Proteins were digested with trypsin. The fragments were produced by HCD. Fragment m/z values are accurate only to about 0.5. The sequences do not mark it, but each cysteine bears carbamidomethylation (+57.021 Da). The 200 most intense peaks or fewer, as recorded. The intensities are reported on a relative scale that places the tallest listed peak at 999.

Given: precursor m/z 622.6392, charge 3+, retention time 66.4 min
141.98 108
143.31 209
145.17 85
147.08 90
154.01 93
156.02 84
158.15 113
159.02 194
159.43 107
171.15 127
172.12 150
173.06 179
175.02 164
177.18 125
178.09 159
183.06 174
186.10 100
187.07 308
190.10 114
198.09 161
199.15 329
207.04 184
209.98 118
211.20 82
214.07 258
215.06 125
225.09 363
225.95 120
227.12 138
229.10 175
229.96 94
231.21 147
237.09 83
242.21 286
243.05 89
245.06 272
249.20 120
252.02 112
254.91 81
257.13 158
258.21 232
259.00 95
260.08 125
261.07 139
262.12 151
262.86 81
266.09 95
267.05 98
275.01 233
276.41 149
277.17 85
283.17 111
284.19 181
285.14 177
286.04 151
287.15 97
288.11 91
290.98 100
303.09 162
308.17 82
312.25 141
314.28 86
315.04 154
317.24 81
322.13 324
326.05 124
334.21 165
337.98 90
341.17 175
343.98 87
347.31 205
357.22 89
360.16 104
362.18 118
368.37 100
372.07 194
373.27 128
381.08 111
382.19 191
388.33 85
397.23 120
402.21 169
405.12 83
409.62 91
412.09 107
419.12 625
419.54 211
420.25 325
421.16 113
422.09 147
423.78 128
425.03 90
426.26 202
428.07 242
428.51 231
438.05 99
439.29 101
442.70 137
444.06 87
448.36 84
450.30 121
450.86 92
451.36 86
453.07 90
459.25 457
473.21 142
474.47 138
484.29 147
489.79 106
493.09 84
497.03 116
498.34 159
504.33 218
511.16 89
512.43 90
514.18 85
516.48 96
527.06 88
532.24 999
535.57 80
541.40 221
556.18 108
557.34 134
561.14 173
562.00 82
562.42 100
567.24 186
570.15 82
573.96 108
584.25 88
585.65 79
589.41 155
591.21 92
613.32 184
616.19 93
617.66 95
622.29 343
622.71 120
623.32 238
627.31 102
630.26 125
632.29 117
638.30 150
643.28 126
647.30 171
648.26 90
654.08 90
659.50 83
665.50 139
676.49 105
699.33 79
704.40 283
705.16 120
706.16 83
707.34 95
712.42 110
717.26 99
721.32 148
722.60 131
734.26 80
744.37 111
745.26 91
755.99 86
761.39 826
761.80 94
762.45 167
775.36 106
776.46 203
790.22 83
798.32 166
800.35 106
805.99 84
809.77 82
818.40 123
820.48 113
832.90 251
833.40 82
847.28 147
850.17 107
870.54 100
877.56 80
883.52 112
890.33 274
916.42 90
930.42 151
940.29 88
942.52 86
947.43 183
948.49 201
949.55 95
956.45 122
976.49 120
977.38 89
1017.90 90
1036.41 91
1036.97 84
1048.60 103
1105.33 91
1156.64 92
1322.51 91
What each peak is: 175.02: y1 +R, 322.13: y2 +F, 419.12: y3 +P, 532.24: y4 +I, 647.30: y5 +D, 704.40: y6 +G, 890.33: y8 +EG, 947.43: y9 +G, 474.47: y9(2+), 1048.60: y10 +T, 242.21: b2 +LQ, 341.17: b3 +V, 818.40: b8, 976.49: b10 +TG, 225.09: b2-NH3, 761.39: y7 or b7, 648.26: y5 iso1, 977.38: b10 iso1
Ranked matches: {"LQVDFGTGTGEGGDIPFR": "near certain, 99%"}
Molecular formula: C82H124N22O28; Theoretical neutral mass: 1864.8955 Da; Share of listed intensity explained: 18%